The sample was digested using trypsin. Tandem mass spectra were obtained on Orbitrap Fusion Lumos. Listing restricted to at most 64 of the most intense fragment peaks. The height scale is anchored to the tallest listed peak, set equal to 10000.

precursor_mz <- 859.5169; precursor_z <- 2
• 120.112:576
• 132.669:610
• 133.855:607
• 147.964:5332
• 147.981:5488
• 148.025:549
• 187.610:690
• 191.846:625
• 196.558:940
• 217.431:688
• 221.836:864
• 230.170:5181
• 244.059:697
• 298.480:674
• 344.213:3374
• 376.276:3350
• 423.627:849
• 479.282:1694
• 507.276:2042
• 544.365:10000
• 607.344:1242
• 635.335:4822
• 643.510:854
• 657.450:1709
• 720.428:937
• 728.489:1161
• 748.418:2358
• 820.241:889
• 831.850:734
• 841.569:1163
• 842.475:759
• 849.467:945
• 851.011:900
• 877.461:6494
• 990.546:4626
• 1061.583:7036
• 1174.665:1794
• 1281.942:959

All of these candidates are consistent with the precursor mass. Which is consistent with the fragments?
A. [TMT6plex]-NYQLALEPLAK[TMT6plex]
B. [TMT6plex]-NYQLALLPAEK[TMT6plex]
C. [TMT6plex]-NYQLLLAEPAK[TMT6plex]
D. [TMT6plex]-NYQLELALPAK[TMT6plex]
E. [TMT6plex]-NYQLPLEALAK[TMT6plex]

D
b and y ion matches: 7 for A, 5 for B, 7 for C, 13 for D and 5 for E.

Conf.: 0.99
Fragment ions: 230.170 is intact tag | 344.213 is b1+ | 376.276 is y1+ | 479.282 is a2+ | 507.276 is b2+ | 544.365 is y3+ | 607.344 is a3+ | 635.335 is b3+ | 657.450 is y4+ | 720.428 is a4+ | 728.489 is y5+ | 748.418 is b4+ | 841.569 is y6+ | 849.467 is a5+ | 851.011 is precursor-NH3++ | 877.461 is b5+ | 990.546 is b6+ | 1061.583 is b7+ | 1174.665 is b8+